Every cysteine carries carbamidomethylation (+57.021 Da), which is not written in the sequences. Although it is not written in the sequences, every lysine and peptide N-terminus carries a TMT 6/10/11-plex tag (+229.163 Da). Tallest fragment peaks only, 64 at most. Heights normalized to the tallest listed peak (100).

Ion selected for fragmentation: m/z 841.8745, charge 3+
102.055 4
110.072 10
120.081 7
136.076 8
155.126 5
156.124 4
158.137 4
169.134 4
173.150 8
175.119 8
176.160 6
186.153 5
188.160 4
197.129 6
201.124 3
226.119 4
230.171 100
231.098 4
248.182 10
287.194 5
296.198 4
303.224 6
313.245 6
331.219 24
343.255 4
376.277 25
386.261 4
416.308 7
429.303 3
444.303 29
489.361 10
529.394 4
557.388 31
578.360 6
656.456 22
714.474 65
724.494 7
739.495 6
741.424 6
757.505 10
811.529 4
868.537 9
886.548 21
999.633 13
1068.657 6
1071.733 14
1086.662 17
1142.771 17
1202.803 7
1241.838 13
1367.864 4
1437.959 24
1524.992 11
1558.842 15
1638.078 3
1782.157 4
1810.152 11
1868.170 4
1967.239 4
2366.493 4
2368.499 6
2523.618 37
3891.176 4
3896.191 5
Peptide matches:
1. TIIVTELSPVVAKPQIK (confidence 99%)
Modifications: only the fixed ones
Molecular formula: C109[13C]12H210N23[15N]3O30
Theoretical neutral mass: 2522.6020 Da
Mass error: -0.1 ppm
Matched intensity: 79%
Bonds covered: 14 of 16
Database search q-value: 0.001
Protein's organism: Homo sapiens
Order taken from the database: P9-V10, P14-Q15
Marked peaks: imm E (102.06); int. PV-28 (169.13); int. PV (197.13); int. VT (201.12); int. PQ (226.12); tag ion (230.17); int. TE (231.10); int. PVV (296.20); a1 (303.22); b1 (331.22); y1 (376.28); a2 (416.31); int. AK (429.30); b2 (444.30); y2 (489.36); a3 (529.39); b3 (557.39); b4 (656.46); y4 (714.47); int. PVVAK (724.49); b5-18 (739.50); b5 (757.51); b6-18 (868.54); b6 (886.55); b7 (999.63); b8-18 (1068.66); y5 (1071.73); b8 (1086.66); y6 (1142.77); y7 (1241.84); y9 (1437.96); y10 (1524.99); y11 (1638.08); a13 (1782.16); b13 (1810.15); y13 (1868.17); y14 (1967.24); parent (2523.62)

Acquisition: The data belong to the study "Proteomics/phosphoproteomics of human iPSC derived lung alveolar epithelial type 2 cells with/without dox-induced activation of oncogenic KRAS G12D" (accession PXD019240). The origin of the sample is Homo sapiens. Recorded for this sample: strain: iPSC line with NKX2-1 GFP and SFTPC tdTomato reporters; material: iPSC-derived alveolar epithelial type 2 cells; genotype: doxycycline-inducible KRAS G12D in AAVS1; extract: whole proteome; tmt mix: doxycycline vs vehicle. The digestion used trypsin. The spectra were recorded on Q Exactive HF-X. Peaks come from MaxQuant's processed lists, in which most multiply charged fragments are given as 1+.